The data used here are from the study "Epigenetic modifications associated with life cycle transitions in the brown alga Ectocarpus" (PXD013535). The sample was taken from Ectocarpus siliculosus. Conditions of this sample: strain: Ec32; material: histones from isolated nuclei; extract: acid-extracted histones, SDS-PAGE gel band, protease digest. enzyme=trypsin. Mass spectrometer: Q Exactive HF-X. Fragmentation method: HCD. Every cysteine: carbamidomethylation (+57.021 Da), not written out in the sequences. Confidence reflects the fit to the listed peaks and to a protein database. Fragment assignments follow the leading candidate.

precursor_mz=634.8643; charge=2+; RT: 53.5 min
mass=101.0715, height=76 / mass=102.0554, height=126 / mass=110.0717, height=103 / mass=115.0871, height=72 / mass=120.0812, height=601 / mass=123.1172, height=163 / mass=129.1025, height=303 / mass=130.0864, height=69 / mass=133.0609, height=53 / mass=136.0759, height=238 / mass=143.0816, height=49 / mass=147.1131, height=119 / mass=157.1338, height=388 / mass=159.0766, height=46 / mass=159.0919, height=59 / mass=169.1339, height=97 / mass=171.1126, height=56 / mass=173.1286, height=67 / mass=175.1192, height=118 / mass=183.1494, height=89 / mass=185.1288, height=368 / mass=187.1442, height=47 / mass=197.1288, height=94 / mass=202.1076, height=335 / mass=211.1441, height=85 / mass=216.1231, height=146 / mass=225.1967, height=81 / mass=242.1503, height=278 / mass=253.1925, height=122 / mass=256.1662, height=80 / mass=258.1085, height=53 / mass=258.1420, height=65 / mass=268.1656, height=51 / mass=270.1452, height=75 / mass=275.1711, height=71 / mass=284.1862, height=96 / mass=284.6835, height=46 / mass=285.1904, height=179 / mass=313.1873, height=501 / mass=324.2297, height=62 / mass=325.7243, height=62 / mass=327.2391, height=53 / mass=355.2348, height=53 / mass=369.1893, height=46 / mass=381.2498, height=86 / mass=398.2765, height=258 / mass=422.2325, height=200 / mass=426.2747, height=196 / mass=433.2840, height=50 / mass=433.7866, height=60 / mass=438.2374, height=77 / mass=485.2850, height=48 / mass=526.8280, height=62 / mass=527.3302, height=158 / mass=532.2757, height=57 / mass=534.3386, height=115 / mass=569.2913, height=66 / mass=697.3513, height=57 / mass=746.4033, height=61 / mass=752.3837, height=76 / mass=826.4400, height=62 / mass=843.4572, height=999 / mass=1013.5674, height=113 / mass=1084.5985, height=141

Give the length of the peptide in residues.
Number of residues: 12.

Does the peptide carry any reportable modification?
No reportable modification.

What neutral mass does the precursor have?
From (m/z − 1.00728) × 2 we get 1267.714 Da.

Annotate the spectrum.
y1 +K: 147.11
y2 +Q: 275.17
y4 +EQ: 532.28
y6 +LT: 746.40
y7 +P: 843.46
y7²⁺: 422.23
y9 +GL: 1013.57
y10 +A: 1084.60
b2 +AL: 185.13
b3 +A: 256.17
b4 +G: 313.19
b5 +L: 426.27
y1-H2O: 129.10
y1-NH3: 130.09
y2-NH3: 258.14
y7-NH3: 826.44
a2: 157.13
a4: 285.19
a5: 398.28
LAG internal: 242.15
GLP internal: 268.17
LPL internal: 324.23
LAGL internal: 355.23
GLPL internal: 381.25
PLTEQ internal: 569.29
PLTEQQ internal: 697.35
Imm-Q: 101.07
Imm-E: 102.06

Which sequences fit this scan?
ALAGLPLTEQQK
Probability: 99%

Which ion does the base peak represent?
m/z 843.4572 is labelled y7, which refers to the last 7 residues (PLTEQQK), charge 1+.

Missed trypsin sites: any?
There are none.

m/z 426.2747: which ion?
mz=426.2747; ion=b5; description=the first 5 residues (ALAGL), charge 1+